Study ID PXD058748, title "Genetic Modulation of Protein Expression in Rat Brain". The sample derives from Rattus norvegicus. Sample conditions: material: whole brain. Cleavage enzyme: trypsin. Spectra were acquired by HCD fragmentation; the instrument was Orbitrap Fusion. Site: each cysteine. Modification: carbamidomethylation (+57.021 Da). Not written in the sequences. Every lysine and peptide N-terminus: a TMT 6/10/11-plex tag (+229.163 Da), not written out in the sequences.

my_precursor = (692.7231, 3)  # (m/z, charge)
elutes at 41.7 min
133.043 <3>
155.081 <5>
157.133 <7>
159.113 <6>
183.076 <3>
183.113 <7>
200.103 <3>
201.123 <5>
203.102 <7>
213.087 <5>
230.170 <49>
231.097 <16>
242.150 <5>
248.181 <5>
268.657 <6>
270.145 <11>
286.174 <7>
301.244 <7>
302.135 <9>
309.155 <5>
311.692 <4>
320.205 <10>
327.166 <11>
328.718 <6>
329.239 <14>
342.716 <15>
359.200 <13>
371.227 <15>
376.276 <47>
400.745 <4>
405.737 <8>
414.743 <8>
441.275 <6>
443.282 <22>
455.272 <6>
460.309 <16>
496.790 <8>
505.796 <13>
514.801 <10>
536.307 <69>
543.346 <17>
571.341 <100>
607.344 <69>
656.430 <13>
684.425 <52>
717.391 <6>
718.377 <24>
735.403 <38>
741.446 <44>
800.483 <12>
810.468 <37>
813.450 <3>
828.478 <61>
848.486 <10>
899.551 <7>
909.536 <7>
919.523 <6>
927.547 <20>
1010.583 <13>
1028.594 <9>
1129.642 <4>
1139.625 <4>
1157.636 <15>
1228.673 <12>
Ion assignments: 376.276 = y1 +K, 536.307 = y2 +C, 268.657 = y2^2+, 607.344 = y3 +A, 735.403 = y4 +Q, 848.486 = y5 +I, 919.523 = y6 +A, 329.239 = b1 +V, 443.282 = b2 +N, 571.341 = b3 +Q, 684.425 = b4 +I, 741.446 = b5 +G, 828.478 = b6 +S, 927.547 = b7 +V, 1028.594 = b8 +T, 1157.636 = b9 +E, 1228.673 = b10 +A, 717.391 = y4-18, 718.377 = y4-17, 810.468 = b6-18, 909.536 = b7-18, 1010.583 = b8-18, 1139.625 = b9-18, 301.244 = a1, 543.346 = a3, 656.430 = a4, 800.483 = a6, 899.551 = a7, 1129.642 = a9, 183.113 = internal VT-18, 200.103 = internal QA, 201.123 = internal VT, 203.102 = internal TE-28, 213.087 = internal TE-18, 231.097 = internal TE, 242.150 = internal QI, 302.135 = internal TEA, 133.043 = C(cam) immonium, 230.170 = intact tag
Match: VNQIGSVTEAIQACK (secure)
Mods: only the fixed ones
Monoisotopic mass: 2075.1451 Da
Mass error: +1.2 ppm
Bonds covered: 14 of 14
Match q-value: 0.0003
From protein: Gamma-enolase (Eno2, P07323)
Position in protein: 344-358
Precursor neutral mass: 2075.147 Da